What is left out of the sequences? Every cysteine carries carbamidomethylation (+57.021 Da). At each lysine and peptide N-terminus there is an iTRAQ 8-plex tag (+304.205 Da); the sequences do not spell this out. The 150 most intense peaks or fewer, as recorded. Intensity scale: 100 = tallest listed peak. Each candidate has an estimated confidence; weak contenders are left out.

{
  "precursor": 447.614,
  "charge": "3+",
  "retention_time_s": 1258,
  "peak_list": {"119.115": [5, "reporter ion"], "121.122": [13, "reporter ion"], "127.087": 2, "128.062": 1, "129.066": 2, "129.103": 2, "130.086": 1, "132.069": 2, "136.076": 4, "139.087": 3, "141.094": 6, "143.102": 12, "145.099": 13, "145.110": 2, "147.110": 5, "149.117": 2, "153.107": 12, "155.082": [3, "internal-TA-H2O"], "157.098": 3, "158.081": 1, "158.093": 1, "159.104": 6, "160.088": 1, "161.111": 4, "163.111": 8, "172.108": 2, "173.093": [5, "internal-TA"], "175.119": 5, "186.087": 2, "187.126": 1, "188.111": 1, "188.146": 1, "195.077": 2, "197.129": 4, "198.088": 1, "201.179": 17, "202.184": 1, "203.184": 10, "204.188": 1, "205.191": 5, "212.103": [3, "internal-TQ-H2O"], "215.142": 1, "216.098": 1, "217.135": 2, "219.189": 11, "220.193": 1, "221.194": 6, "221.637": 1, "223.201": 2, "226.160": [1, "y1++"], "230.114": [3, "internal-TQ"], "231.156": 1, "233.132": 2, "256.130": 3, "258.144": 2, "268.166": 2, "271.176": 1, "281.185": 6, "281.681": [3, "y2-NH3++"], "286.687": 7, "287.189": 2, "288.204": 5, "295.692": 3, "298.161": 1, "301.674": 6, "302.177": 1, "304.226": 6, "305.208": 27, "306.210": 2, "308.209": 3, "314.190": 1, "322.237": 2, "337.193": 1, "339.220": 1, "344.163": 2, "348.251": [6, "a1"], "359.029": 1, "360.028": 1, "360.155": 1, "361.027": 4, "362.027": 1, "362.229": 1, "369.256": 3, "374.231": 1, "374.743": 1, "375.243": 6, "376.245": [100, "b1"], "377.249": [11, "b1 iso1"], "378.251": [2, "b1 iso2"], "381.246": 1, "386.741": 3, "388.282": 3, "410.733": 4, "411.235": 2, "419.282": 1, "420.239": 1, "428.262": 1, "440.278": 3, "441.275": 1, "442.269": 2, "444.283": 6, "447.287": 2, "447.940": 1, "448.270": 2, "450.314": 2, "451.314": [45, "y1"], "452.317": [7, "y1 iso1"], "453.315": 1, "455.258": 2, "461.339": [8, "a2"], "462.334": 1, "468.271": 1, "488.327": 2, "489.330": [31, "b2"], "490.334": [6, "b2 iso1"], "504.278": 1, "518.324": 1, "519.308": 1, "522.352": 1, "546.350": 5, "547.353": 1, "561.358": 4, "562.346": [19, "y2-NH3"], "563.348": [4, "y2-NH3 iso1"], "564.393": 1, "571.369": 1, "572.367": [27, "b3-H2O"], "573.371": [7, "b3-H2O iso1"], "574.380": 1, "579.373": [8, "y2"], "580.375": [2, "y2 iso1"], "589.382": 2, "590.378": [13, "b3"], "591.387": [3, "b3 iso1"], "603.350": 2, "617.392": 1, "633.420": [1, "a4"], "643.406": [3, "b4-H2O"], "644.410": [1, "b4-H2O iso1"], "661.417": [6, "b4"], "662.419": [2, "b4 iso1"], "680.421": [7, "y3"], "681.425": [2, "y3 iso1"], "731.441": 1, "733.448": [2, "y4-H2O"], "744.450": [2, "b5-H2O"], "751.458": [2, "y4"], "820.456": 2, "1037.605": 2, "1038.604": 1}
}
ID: AITATQK (high)
Intensity explained: 51%
Precursor neutral mass: 1339.820 Da
Order not fixed by the main ion series: none

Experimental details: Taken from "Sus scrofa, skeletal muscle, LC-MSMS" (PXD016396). The sample under study is from Sus scrofa domesticus. Digestion enzyme: trypsin. Spectra were recorded on Orbitrap Fusion using HCD fragmentation.